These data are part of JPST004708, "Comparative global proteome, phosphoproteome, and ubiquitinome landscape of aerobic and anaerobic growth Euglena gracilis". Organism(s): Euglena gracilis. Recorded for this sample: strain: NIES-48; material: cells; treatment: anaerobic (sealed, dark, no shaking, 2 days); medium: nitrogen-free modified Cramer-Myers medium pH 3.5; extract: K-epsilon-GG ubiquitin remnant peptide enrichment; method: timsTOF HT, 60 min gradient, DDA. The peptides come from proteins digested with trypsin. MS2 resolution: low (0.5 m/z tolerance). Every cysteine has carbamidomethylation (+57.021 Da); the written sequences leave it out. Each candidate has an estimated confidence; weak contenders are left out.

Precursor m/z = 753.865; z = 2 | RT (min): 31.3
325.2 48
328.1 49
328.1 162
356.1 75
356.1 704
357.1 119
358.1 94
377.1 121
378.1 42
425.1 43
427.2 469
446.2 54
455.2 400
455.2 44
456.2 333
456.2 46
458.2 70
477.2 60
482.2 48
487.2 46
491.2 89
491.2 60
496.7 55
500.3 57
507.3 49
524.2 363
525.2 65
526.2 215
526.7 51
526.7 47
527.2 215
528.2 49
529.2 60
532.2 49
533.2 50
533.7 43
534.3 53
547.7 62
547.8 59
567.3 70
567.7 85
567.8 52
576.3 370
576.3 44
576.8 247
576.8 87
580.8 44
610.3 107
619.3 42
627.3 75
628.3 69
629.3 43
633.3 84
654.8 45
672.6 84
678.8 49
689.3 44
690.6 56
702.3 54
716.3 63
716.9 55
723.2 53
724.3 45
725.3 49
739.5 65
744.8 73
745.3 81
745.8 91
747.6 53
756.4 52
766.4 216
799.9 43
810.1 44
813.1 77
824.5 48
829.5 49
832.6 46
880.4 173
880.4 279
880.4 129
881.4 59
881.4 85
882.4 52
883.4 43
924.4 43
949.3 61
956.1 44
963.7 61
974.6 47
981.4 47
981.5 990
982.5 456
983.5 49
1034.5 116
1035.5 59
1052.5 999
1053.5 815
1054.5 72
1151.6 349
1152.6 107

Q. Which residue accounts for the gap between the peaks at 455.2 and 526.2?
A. A gap of 71.0 fits alanine (A), residue mass 71.0.

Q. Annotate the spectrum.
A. {"377.1": "y3", "524.2": "y4", "766.4": "y5", "880.4": "y6", "981.5": "y7", "491.2": "y7++", "1052.5": "y8", "527.2": "y8++", "1151.6": "y9", "576.3": "y9++", "633.3": "y10++", "356.1": "b3", "455.2": "b4", "526.2": "b5", "627.3": "b6", "1034.5": "y8-H2O", "610.3": "b6-NH3", "723.2": "b7-H2O", "328.1": "a3", "427.2": "a4", "745.8": "prec-NH3++", "357.1": "b3 iso1", "378.1": "y3 iso1", "525.2": "y4 iso1", "982.5": "y7 iso1", "1053.5": "y8 iso1", "1152.6": "y9 iso1"}

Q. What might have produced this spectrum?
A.
* [-17.0265]-QMIVATNK[+114.0429]FDDK	0.99

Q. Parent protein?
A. Elongation factor 1-alpha (TEF, P14963), residues 147 to 158; number of other genes with the same peptide: 1.

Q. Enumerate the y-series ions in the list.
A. y3, y4, y5, y6, y7, y8, y9 and y10.